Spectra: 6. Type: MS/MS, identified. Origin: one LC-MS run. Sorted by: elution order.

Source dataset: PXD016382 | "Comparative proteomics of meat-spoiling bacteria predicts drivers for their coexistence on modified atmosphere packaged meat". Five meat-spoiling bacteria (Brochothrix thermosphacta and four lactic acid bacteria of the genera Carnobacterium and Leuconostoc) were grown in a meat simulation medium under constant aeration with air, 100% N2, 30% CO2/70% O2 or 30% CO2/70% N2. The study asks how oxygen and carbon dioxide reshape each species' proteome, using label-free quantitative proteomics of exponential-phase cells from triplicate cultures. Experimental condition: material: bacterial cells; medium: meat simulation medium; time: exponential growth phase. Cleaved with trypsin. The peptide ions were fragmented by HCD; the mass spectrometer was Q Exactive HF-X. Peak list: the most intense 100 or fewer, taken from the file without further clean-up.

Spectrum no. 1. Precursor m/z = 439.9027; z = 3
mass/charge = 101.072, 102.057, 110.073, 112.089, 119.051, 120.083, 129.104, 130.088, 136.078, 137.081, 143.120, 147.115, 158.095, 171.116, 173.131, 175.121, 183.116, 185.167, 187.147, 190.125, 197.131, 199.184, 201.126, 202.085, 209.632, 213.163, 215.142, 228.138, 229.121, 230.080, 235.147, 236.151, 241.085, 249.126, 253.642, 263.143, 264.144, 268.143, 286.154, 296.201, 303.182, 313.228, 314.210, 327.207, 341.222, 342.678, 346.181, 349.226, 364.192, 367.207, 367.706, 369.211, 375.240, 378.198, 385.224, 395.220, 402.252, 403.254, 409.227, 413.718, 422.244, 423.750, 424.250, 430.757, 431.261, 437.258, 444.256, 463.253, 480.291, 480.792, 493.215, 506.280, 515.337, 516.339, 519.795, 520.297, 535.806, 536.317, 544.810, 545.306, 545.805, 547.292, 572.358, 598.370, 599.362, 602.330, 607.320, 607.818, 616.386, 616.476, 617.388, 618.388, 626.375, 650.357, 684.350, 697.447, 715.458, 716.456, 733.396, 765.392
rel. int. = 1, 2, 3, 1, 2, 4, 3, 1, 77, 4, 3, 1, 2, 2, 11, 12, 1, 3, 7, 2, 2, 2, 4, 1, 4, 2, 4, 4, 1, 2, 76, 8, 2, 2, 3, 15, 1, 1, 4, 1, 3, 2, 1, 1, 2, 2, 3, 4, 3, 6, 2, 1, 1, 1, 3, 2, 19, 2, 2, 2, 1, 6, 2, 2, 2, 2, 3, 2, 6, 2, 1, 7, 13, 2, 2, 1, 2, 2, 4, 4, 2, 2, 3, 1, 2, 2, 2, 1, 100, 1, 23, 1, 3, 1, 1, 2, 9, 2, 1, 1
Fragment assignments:
| m/z | ion |
|---|---|
| 175.121 | y1 |
| 209.632 | y3^2 |
| 733.396 | y6 |
| 367.207 | y6^2 |
| 423.750 | y7^2 |
| 480.291 | y8^2 |
| 544.810 | y9^2 |
| 602.330 | y10^2 |
| 230.080 | b2 |
| 158.095 | y1-NH3 |
| 535.806 | y9-H2O^2 |
| 202.085 | a2 |
| 102.057 | immonium E |
| 112.089 | immonium R-NH3 |
| 367.706 | y6^2+i |
| 424.250 | y7^2+i |
| 480.792 | y8^2+i |
Peptide: NDELITVDSRR
Probability: 0.90
Formula: C53H92N18O21; Theoretical neutral mass: 1316.6684 Da; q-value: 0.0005
Further peaks fit a co-eluting peptide: YVTIVQR (2+, m/z 439.76): b2 263.143, y2 303.182, b3 364.192, y3 402.252, y4 515.337, y5 616.386, y6 715.458

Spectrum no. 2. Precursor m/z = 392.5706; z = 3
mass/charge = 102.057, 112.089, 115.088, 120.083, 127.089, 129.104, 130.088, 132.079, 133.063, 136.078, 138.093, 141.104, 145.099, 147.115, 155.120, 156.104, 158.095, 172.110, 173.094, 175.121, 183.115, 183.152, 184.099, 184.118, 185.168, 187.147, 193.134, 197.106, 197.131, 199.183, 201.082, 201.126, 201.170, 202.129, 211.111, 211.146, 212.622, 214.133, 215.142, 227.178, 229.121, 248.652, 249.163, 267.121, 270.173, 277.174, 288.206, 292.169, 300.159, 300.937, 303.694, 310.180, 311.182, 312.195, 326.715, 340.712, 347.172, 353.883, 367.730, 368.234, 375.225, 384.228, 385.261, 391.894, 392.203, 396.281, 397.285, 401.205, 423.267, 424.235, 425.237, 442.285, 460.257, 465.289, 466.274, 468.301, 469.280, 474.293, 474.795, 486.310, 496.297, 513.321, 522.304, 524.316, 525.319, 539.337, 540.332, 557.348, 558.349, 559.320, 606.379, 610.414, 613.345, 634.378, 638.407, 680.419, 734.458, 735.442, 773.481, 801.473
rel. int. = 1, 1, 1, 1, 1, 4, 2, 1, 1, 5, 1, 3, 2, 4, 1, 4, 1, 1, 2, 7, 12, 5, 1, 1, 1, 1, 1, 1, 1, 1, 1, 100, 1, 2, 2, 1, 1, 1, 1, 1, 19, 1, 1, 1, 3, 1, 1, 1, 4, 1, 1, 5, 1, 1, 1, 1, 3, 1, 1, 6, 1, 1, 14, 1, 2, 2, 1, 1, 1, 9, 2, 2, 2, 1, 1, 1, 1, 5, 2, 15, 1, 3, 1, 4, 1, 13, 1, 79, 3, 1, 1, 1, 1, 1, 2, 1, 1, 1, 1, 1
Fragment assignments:
| m/z | ion |
|---|---|
| 147.115 | y1 |
| 310.180 | y2 |
| 423.267 | y3 |
| 524.316 | y4 |
| 734.458 | y6 |
| 367.730 | y6^2 |
| 474.293 | y8^2 |
| 229.121 | b2 |
| 129.104 | y1-H2O |
| 130.088 | y1-NH3 |
| 292.169 | y2-H2O |
| 465.289 | y8-H2O^2 |
| 211.111 | b2-H2O |
| 424.235 | b4-H2O |
| 212.622 | b4-H2O^2 |
| 634.378 | b6-H2O |
| 102.057 | a1 |
| 201.126 | a2 |
| 183.152 | int PI-CO |
| 187.147 | int IT-CO |
| 197.131 | int IT-H2O |
| 211.146 | int PI |
| 214.133 | int GR |
| 215.142 | int IT |
| 312.195 | int PIT |
| 468.301 | int RPIT |
| 112.089 | immonium R-NH3 |
| 136.078 | immonium Y |
| 202.129 | a2+i |
| 311.182 | y2+i |
| 425.237 | b4-H2O+i |
| 474.795 | y8^2+i |
| 525.319 | y4+i |
Peptide: EVGRPITLYK
Probability: 0.99
Formula: C54H90N14O15; Theoretical neutral mass: 1174.6710 Da; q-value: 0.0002

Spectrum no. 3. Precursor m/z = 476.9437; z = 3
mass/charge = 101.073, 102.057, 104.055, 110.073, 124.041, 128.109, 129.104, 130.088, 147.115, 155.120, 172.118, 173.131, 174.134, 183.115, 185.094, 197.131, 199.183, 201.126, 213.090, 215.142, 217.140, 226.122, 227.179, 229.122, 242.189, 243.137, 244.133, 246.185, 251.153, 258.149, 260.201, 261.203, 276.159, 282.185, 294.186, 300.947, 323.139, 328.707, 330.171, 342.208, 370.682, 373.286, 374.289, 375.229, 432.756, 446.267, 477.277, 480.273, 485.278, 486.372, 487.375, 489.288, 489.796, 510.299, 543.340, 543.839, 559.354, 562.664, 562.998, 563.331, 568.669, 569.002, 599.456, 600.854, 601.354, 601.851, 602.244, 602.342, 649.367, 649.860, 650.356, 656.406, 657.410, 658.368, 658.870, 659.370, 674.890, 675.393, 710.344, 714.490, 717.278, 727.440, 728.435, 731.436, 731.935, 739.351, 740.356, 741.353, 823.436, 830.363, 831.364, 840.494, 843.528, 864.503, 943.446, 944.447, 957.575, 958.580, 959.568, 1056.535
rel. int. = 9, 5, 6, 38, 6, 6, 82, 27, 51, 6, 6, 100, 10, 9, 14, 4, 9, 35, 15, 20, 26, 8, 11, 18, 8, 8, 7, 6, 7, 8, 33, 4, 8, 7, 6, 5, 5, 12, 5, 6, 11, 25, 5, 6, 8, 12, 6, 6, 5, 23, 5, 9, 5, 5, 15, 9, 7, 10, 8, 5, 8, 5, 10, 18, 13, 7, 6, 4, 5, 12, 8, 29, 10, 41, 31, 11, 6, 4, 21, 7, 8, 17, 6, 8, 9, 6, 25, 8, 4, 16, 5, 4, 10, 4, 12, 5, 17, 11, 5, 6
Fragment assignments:
| m/z | ion |
|---|---|
| 147.115 | y1 |
| 260.201 | y2 |
| 373.286 | y3 |
| 486.372 | y4 |
| 599.456 | y5 |
| 714.490 | y6 |
| 843.528 | y7 |
| 957.575 | y8 |
| 543.340 | y9^2 |
| 600.854 | y10^2 |
| 658.368 | y11^2 |
| 229.122 | b2 |
| 830.363 | b7 |
| 943.446 | b8 |
| 1056.535 | b9 |
| 129.104 | y1-H2O |
| 130.088 | y1-NH3 |
| 242.189 | y2-H2O |
| 649.367 | y11-H2O^2 |
| 649.860 | y11-NH3^2 |
| 201.126 | a2 |
| 342.208 | int DII |
| 102.057 | immonium E |
| 261.203 | y2+i |
| 374.289 | y3+i |
| 487.375 | y4+i |
| 543.839 | y9^2+i |
| 601.354 | y10^2+i |
| 601.851 | y10^2+2i |
| 650.356 | y11-NH3^2+i |
| 658.870 | y11^2+i |
| 659.370 | y11^2+2i |
| 831.364 | b7+i |
| 944.447 | b8+i |
| 958.580 | y8+i |
Peptide: IDDKNEDIILLK
Probability: 0.99
Formula: C63H109N15O22; Theoretical neutral mass: 1427.7872 Da; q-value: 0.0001
Further peaks fit a co-eluting peptide: TVEILKQDLHAPLAVEK (4+, m/z 476.78): y2 276.159, b3 330.171, y3 375.229, y4 446.267, y5 559.354, y6 656.406, y7 727.440, y8 864.503

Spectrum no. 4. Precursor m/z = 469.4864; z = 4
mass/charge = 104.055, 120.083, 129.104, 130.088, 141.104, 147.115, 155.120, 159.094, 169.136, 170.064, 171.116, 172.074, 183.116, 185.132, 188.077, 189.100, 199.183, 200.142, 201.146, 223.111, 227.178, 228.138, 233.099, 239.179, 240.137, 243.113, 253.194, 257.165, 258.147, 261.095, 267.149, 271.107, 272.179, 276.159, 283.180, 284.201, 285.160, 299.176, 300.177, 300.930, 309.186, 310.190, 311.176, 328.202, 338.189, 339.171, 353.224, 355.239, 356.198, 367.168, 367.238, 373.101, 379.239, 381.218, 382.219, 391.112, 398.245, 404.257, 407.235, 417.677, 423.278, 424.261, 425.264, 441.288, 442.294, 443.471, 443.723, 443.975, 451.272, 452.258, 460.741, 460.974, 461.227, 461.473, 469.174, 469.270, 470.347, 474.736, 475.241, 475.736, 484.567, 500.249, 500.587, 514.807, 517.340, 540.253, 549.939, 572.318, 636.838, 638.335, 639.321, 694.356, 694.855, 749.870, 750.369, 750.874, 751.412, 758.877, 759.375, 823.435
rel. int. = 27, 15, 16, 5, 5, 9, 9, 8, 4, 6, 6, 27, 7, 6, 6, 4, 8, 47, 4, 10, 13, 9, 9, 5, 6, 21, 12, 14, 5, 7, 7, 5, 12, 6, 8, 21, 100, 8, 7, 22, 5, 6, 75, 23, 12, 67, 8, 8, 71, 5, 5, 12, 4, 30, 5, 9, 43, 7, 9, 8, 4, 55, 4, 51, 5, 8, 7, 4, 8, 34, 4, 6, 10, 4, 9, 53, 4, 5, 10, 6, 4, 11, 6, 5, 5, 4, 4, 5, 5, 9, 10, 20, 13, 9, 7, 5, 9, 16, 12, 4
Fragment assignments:
| m/z | ion |
|---|---|
| 147.115 | y1 |
| 276.159 | y2 |
| 404.257 | y3 |
| 517.340 | y4 |
| 514.807 | y8^2 |
| 572.318 | y9^2 |
| 636.838 | y10^2 |
| 694.356 | y11^2 |
| 758.877 | y12^2 |
| 549.939 | y13^3 |
| 228.138 | b2 |
| 129.104 | y1-H2O |
| 130.088 | y1-NH3 |
| 258.147 | y2-H2O |
| 381.218 | y6-NH3^2 |
| 749.870 | y12-H2O^2 |
| 200.142 | a2 |
| 104.055 | immonium M |
| 120.083 | immonium F |
| 201.146 | a2+i |
| 694.855 | y11^2+i |
| 750.369 | y12-H2O^2+i |
| 750.874 | y12-H2O^2+2i |
| 759.375 | y12^2+i |
Peptide: NIMEDEDHLNFLKEK
Probability: 0.99
Formula: C81H127N21O28S; Theoretical neutral mass: 1873.8880 Da; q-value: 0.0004

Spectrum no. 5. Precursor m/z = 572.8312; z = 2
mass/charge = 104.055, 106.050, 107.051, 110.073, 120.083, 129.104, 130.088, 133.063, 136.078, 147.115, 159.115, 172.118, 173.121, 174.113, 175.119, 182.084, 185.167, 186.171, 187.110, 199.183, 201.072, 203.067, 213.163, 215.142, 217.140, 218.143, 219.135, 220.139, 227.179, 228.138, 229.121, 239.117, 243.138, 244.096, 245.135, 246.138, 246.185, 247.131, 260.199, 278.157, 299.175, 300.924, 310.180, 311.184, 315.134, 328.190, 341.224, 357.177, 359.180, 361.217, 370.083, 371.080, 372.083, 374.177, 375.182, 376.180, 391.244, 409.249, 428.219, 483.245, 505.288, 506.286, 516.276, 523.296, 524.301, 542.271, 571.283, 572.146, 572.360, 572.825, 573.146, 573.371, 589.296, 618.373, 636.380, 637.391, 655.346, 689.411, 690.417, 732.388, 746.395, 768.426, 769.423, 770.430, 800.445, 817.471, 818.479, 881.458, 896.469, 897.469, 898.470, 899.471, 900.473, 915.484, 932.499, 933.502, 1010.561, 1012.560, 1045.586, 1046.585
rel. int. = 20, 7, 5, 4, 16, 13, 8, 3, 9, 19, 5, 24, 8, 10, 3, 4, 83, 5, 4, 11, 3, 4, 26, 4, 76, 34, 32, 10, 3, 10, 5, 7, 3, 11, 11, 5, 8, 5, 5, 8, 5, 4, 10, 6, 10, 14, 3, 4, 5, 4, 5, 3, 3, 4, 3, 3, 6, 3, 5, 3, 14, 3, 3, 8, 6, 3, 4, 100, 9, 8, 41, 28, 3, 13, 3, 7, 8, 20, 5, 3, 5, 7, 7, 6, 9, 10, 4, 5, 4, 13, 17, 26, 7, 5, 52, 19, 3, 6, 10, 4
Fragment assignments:
| m/z | ion |
|---|---|
| 147.115 | y1 |
| 278.157 | y2 |
| 391.244 | y3 |
| 505.288 | y4 |
| 618.373 | y5 |
| 689.411 | y6 |
| 817.471 | y7 |
| 932.499 | y8 |
| 1045.586 | y9 |
| 523.296 | y9^2 |
| 213.163 | b2 |
| 328.190 | b3 |
| 129.104 | y1-H2O |
| 130.088 | y1-NH3 |
| 800.445 | y7-NH3 |
| 310.180 | b3-H2O |
| 185.167 | a2 |
| 299.175 | int ALN |
| 315.134 | int DQA |
| 341.224 | int LNL |
| 359.180 | int NLM |
| 428.219 | int LDQA |
| 104.055 | immonium M |
| 186.171 | a2+i |
| 690.417 | y6+i |
| 818.479 | y7+i |
| 933.502 | y8+i |
| 1046.585 | y9+i |
Peptide: VLDQALNLMK
Probability: 0.99
Formula: C50H89N13O15S; Theoretical neutral mass: 1143.6322 Da; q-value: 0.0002

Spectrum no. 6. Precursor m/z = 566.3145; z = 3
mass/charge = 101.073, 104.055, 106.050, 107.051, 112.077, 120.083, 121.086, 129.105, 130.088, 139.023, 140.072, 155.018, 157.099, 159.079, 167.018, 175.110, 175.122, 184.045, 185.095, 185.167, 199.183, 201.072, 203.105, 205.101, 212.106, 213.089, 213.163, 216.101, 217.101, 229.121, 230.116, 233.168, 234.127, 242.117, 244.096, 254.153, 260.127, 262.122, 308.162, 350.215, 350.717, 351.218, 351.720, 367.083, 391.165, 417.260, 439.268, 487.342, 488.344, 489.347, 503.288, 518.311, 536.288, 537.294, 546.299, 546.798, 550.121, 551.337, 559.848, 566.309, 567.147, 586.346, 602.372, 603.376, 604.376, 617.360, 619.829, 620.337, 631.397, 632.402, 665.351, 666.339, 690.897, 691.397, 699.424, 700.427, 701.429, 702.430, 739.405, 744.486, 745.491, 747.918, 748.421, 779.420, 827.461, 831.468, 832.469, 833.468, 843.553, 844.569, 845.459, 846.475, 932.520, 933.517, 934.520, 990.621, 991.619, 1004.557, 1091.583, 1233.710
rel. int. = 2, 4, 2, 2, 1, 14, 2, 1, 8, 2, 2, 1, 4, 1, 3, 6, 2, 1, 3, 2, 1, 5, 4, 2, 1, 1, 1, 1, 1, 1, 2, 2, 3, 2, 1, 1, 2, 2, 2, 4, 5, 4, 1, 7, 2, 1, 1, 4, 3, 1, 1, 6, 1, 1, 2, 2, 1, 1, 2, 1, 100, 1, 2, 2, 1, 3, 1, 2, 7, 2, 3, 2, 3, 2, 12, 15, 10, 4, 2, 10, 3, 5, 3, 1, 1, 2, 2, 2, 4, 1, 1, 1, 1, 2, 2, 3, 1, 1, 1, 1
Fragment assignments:
| m/z | ion |
|---|---|
| 417.260 | y3 |
| 518.311 | y4 |
| 631.397 | y5 |
| 744.486 | y6 |
| 843.553 | y7 |
| 990.621 | y8 |
| 559.848 | y9^2 |
| 1233.710 | y10 |
| 617.360 | y10^2 |
| 690.897 | y11^2 |
| 747.918 | y12^2 |
| 203.105 | b2 |
| 129.105 | y1-H2O |
| 130.088 | y1-NH3 |
| 551.337 | y9-NH3^2 |
| 739.405 | y12-NH3^2 |
| 185.095 | b2-H2O |
| 175.110 | a2 |
| 391.165 | int FDQ |
| 101.073 | immonium Q |
| 120.083 | immonium F |
| 121.086 | immonium F+i |
| 632.402 | y5+i |
| 691.397 | y11^2+i |
| 745.491 | y6+i |
| 748.421 | y12^2+i |
| 991.619 | y8+i |
Peptide: TTNFDQFVLLTNRK
Probability: 0.99
Formula: C76H121N21O23; Theoretical neutral mass: 1695.8944 Da; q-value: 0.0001